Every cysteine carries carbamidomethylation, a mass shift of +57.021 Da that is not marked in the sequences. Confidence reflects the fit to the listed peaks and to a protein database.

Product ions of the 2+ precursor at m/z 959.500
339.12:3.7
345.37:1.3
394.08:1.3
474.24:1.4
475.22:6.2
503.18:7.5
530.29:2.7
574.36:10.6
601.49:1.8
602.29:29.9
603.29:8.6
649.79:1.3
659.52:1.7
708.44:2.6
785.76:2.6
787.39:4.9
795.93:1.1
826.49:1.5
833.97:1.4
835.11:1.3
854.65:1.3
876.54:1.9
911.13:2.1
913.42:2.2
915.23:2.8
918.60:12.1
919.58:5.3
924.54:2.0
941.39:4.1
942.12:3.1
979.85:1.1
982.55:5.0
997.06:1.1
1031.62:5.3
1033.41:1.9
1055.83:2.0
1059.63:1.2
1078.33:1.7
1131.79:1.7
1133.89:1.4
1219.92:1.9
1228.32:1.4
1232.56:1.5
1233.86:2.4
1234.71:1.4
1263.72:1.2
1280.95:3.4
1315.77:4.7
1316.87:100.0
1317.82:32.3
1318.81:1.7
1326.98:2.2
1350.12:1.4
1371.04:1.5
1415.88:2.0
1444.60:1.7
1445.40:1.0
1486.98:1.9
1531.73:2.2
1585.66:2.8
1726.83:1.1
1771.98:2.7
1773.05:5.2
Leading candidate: [-17.0265]-QLDYVPSTIMALEEVVK
ID confidence: high, 99%
Modifications: cyclisation to pyroglutamate on the N-terminus; Molecular formula: C87H140N18O28S; Monoisotopic mass: 1916.9805 Da; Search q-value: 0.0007; Measured neutral mass: 1916.985 Da; Residues whose order the peaks leave open: Q1-Y4, P6-T8, A11-L12, E13-V16
Fragment assignments:
339.12:3.7 [?]
345.37:1.3 [?]
394.08:1.3 [?]
474.24:1.4 [?]
475.22:6.2 [a4]
503.18:7.5 [b4]
530.29:2.7 [?]
574.36:10.6 [a5]
601.49:1.8 [?]
602.29:29.9 [b5]
603.29:8.6 [?]
649.79:1.3 [?]
659.52:1.7 [?]
708.44:2.6 [y13(2+)]
785.76:2.6 [?]
787.39:4.9 [y7]
795.93:1.1 [?]
826.49:1.5 [?]
833.97:1.4 [?]
835.11:1.3 [?]
854.65:1.3 [?]
876.54:1.9 [?]
911.13:2.1 [?]
913.42:2.2 [?]
915.23:2.8 [?]
918.60:12.1 [y8]
919.58:5.3 [y8 M+1]
924.54:2.0 [?]
941.39:4.1 [?]
942.12:3.1 [?]
979.85:1.1 [?]
982.55:5.0 [b9-H2O]
997.06:1.1 [?]
1031.62:5.3 [y9]
1033.41:1.9 [?]
1055.83:2.0 [?]
1059.63:1.2 [?]
1078.33:1.7 [?]
1131.79:1.7 [?]
1133.89:1.4 [?]
1219.92:1.9 [?]
1228.32:1.4 [?]
1232.56:1.5 [?]
1233.86:2.4 [?]
1234.71:1.4 [?]
1263.72:1.2 [?]
1280.95:3.4 [?]
1315.77:4.7 [b12]
1316.87:100.0 [y12]
1317.82:32.3 [y12 M+1]
1318.81:1.7 [?]
1326.98:2.2 [?]
1350.12:1.4 [?]
1371.04:1.5 [?]
1415.88:2.0 [?]
1444.60:1.7 [?]
1445.40:1.0 [?]
1486.98:1.9 [?]
1531.73:2.2 [?]
1585.66:2.8 [?]
1726.83:1.1 [?]
1771.98:2.7 [b16]
1773.05:5.2 [?]

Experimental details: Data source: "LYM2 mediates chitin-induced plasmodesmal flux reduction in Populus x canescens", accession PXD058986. The sample was taken from Populus tremula x Populus alba. The study asks whether poplar LYM2 paralogs and PcLYM2-2 splice variants are made as proteins and bind chitin. Leaf protein extracts of soil-grown grey poplar were enriched on chitin magnetic beads, and the pull-downs were separated by SDS-PAGE, digested in-gel and analysed by LC-MS/MS; there is no control group. Recorded for this sample: strain: INRA 717-1B4; material: leaf; extract: chitin bead affinity pull-down, SDS-PAGE gel slice in-gel tryptic digest. The protein sample was treated with trypsin for digestion. Instrument = LTQ Orbitrap Velos. MS2 resolution: low (0.5 m/z tolerance).